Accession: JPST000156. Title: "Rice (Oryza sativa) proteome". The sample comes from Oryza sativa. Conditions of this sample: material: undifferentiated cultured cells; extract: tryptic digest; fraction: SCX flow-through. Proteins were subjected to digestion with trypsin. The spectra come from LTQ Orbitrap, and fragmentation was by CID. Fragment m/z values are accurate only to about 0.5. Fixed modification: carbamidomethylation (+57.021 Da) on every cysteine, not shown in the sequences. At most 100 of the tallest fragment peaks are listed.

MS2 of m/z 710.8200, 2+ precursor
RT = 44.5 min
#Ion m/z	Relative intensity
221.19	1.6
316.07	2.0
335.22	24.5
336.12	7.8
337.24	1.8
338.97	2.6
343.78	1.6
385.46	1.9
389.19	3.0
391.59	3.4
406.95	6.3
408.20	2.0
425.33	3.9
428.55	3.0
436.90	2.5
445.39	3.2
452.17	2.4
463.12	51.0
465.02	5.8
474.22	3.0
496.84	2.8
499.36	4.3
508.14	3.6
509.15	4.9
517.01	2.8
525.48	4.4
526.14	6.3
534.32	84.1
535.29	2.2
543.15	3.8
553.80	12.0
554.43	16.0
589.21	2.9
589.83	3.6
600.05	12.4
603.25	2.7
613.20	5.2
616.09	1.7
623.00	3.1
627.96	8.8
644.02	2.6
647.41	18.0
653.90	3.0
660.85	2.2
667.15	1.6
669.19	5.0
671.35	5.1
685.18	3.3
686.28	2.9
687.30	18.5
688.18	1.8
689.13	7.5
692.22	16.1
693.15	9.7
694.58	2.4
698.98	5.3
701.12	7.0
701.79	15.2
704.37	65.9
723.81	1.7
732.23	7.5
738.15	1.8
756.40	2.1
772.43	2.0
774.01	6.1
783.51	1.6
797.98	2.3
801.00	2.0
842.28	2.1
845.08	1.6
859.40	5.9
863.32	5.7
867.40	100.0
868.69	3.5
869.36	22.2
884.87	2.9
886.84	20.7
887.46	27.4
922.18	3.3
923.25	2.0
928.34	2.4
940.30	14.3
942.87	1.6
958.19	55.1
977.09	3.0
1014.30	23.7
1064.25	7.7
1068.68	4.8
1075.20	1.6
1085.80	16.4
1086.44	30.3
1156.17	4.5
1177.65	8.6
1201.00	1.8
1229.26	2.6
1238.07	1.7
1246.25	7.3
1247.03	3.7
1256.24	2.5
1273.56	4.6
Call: GYDAFYGLAQCR
Est. probability: 99%
Mods: only the fixed ones
Calculated mass: 1419.6241 Da
Intensity explained: 63%
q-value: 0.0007
Measured neutral mass: 1419.625 Da
Residues the ladder does not order: G1-D3, C11-R12
Peak identities:
y2: 335.22
b4-H2O: 389.19
y3: 463.12
y4: 534.32
y4 isotope: 535.29
b5: 554.43
y5: 647.41
y6-NH3: 687.30
y6-NH3 isotope: 688.18
precursor-H2O 2+: 701.79
y6: 704.37
b7-H2O: 756.40
y7: 867.40
b8-H2O: 869.36
b8: 887.46
b9-H2O: 940.30
b9: 958.19
y8: 1014.30
y9: 1085.80
b10: 1086.44